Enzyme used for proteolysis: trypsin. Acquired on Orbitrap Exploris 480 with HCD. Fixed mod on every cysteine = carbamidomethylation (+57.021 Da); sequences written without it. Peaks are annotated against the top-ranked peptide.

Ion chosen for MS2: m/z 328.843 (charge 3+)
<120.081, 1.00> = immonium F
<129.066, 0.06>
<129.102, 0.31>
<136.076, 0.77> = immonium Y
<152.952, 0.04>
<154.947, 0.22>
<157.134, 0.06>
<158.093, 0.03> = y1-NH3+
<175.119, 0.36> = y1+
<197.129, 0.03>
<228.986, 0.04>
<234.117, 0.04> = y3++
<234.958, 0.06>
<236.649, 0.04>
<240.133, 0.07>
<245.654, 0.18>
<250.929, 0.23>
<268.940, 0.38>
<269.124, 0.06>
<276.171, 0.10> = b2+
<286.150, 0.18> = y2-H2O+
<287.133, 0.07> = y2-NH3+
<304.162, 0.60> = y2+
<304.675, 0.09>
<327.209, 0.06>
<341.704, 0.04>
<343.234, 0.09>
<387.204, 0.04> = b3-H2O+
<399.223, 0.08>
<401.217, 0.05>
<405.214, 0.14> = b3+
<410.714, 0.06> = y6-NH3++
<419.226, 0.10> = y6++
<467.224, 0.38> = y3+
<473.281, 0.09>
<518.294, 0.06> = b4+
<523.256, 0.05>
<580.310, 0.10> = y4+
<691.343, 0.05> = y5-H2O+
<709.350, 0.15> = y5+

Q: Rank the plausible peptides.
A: FKELYER - 99%

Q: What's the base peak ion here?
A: The peak at m/z 120.081 is the ion immonium F, which here means the immonium ion of phenylalanine.

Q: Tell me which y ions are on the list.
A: y1, y2, y3, y4, y5 and y6.